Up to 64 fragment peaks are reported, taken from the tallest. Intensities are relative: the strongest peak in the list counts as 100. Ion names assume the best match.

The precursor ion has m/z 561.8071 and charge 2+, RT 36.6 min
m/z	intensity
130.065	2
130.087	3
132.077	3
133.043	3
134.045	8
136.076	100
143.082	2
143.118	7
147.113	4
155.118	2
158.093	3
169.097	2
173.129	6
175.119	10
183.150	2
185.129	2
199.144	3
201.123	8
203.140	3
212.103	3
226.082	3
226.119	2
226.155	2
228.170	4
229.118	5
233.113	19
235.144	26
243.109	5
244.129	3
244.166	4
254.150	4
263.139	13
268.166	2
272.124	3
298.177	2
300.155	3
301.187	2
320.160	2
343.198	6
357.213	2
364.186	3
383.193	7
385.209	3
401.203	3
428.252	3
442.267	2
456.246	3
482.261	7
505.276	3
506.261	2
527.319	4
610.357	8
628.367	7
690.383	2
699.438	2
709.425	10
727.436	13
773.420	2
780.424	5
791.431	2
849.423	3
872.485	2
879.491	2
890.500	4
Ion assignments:
134.045 y1 +D
233.113 y2 +V
228.170 b2 +VK
343.198 b3 +D
527.319 b5 +LA
628.367 b6 +T
727.436 b7 +V
890.500 b8 +Y
610.357 b6-H2O
709.425 b7-H2O
872.485 b8-H2O
699.438 a7
173.129 int. TV-CO
185.129 int. LA
201.123 int. TV
229.118 int. DL
235.144 int. VY-CO
244.129 int. KD
263.139 int. VY
300.155 int. DLA
357.213 int. KDL
364.186 int. TVY
401.203 int. DLAT
428.252 int. KDLA
136.076 immonium Y
Suggested sequence: VKDLATVYVD - confident, 99%
Calculated monoisotopic mass: 1121.5968 Da
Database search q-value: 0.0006
Precursor neutral mass: 1121.600 Da
Order taken from the database: V1-K2, L4-A5

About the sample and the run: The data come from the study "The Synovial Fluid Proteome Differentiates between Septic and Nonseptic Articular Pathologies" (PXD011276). In terms of species, the sample is from Equus caballus. Proteins were cut into peptides with trypsin. Mass spectrometer: Q Exactive.